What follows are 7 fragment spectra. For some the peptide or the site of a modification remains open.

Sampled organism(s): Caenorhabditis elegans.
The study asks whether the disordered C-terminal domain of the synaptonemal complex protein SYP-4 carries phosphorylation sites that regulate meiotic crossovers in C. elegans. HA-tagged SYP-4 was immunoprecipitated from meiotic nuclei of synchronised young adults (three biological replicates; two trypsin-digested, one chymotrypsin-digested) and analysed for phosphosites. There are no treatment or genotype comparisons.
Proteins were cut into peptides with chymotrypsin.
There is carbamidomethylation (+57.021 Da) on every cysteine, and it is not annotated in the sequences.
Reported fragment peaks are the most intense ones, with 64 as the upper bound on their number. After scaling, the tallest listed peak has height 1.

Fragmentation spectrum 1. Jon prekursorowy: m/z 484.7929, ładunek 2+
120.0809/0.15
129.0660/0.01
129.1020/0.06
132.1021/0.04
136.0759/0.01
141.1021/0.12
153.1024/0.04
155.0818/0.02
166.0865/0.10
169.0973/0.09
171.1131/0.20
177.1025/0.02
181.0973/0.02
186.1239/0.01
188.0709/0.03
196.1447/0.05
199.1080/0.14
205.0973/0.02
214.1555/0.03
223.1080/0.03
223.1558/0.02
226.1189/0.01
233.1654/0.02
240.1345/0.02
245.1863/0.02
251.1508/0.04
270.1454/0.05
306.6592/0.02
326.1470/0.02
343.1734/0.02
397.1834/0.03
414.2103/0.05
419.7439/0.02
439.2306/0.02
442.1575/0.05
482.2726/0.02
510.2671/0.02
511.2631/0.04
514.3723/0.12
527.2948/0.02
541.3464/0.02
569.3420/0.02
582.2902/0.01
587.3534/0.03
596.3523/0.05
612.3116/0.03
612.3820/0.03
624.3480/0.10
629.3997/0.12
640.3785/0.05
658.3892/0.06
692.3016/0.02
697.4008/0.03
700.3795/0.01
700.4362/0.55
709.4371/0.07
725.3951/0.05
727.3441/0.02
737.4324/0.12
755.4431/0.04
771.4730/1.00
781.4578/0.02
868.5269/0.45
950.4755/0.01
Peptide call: no confident match

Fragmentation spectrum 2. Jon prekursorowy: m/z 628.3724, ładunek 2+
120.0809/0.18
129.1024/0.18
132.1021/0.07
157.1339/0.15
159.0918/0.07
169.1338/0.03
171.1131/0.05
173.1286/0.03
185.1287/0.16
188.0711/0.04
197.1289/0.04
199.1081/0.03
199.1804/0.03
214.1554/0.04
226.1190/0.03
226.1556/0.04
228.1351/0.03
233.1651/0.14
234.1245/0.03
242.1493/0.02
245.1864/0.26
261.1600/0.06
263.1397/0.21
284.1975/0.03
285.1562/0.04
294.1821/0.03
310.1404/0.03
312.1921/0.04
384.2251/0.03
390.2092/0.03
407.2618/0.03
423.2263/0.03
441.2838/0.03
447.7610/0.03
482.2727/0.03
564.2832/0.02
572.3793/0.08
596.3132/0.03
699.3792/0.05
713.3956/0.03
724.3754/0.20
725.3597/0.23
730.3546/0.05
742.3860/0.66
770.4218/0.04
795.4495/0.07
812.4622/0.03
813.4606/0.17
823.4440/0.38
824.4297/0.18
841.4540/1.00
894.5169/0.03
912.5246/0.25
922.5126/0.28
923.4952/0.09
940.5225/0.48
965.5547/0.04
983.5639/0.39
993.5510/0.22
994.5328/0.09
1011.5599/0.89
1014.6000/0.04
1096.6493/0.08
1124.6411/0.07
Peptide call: QLTRNEVVALL, 0.98
Share of listed intensity explained: 77%
Protein: Endoplasmic reticulum oxidoreductin-1 (ero-1, Q7YTU4)
Organism: Caenorhabditis elegans
Fragment matches: y1 132.1021; int(AL-CO) 157.1339; int(VA) 171.1131; int(AL) 185.1287; a2 214.1554; b2 242.1493; y2 245.1864; int(VAL) 284.1975; b4-NH3 482.2727; b5-NH3 596.3132; b6-H2O 724.3754; b6-NH3 725.3597; b6 742.3860; a7 813.4606; b7-H2O 823.4440; b7-NH3 824.4297; b7 841.4540; a8 912.5246; b8-H2O 922.5126; b8-NH3 923.4952; b8 940.5225; a9 983.5639; b9-H2O 993.5510; b9-NH3 994.5328; b9 1011.5599; y9 1014.6000; a10 1096.6493; b10 1124.6411

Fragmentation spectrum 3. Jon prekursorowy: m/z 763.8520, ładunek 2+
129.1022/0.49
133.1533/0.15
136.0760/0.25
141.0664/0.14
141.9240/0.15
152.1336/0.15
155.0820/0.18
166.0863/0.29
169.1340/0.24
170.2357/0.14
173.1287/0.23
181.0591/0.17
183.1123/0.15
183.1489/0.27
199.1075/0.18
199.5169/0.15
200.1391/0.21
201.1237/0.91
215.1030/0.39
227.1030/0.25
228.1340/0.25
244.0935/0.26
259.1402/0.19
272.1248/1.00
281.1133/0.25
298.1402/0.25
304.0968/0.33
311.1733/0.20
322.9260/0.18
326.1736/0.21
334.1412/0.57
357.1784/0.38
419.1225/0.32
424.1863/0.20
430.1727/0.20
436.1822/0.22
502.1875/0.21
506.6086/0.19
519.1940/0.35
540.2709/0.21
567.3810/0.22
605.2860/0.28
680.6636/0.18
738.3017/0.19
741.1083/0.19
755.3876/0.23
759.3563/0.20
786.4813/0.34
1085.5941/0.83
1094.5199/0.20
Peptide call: unidentified

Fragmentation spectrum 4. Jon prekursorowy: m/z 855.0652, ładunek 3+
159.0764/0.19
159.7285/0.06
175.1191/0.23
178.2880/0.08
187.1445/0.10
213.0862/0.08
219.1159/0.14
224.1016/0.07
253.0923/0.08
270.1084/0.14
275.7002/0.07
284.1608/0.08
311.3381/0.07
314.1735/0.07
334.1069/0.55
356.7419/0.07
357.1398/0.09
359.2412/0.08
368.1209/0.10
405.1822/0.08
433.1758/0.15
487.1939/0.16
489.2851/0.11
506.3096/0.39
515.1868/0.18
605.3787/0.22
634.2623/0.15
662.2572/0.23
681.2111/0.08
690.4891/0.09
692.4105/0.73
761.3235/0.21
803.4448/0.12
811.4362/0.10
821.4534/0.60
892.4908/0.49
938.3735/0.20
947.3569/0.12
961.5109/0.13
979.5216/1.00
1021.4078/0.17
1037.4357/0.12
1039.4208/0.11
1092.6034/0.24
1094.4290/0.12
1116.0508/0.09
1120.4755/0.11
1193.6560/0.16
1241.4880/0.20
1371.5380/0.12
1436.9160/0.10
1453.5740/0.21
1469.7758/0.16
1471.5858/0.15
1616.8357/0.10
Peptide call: no confident match

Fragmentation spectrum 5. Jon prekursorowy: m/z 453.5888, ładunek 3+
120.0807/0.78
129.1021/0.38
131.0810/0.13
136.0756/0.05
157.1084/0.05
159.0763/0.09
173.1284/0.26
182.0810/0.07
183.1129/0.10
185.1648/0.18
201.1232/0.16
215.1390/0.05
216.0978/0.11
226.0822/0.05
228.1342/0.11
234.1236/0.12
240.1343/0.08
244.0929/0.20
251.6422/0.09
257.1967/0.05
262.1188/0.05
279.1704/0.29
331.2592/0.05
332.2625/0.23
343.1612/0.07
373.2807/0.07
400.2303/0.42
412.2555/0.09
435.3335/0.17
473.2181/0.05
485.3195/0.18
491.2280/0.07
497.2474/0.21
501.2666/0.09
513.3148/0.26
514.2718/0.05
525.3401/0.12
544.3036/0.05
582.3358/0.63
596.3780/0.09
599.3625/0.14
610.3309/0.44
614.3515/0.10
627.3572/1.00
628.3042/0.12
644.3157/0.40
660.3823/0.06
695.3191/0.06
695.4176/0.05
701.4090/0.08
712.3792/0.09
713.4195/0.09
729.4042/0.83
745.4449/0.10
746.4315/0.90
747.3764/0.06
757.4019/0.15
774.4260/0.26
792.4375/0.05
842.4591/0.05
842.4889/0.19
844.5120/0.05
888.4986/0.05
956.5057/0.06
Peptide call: ASLNEVDEKKIL, 0.90
Share of listed intensity explained: 4%
Protein: Very-long-chain (3R)-3-hydroxyacyl-CoA dehydratase hpo-8 (hpo-8, O17040)
Organism: Caenorhabditis elegans
Fragment matches: a2 131.0810; b2 159.0763; y3 373.2807; y9^2 544.3036; y6 745.4449; y7 844.5120

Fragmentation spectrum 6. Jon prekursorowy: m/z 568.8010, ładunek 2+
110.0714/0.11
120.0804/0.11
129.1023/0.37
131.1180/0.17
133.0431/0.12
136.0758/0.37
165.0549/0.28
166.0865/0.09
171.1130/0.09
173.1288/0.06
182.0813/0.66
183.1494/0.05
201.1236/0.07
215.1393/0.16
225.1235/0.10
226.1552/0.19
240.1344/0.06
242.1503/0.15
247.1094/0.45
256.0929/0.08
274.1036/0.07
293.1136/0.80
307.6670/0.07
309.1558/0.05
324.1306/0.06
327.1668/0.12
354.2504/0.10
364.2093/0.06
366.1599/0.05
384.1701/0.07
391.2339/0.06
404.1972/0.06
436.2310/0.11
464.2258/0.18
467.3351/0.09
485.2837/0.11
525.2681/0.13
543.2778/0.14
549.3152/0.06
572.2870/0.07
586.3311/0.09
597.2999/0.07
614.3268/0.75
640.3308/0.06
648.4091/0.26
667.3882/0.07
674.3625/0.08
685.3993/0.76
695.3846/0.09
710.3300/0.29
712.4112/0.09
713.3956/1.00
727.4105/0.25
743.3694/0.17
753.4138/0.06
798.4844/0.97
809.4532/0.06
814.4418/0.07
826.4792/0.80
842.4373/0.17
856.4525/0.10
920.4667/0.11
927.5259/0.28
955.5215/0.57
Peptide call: KRAEEVLEY, 0.95
Share of listed intensity explained: 55%
Protein: peptidylprolyl isomerase (fkb-6, O45418)
Organism: Caenorhabditis elegans
Fragment matches: imm(Y) 136.0758; y1 182.0813; y2-H2O 293.1136; b5^2 307.6670; b4 485.2837; a5 586.3311; b5-NH3 597.2999; b5 614.3268; a6 685.3993; b6-H2O 695.3846; b6 713.3956; a7 798.4844; b7-NH3 809.4532; b7 826.4792; a8 927.5259; b8 955.5215

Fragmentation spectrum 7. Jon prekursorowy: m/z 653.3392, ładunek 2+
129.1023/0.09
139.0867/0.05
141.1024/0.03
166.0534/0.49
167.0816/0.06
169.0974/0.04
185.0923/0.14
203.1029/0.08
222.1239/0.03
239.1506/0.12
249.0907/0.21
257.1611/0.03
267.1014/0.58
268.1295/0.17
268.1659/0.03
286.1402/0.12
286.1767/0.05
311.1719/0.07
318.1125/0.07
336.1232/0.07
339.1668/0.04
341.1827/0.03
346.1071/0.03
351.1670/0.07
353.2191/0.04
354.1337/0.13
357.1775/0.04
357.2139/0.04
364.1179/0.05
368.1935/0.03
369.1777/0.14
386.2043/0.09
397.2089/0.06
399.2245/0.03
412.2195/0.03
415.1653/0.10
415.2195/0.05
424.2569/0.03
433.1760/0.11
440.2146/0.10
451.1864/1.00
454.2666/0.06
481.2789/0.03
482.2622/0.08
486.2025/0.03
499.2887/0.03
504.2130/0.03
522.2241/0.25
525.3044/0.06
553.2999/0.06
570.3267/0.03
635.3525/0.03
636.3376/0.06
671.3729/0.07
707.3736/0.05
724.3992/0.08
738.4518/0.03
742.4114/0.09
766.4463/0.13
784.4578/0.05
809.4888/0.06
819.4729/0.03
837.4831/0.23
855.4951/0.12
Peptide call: unidentified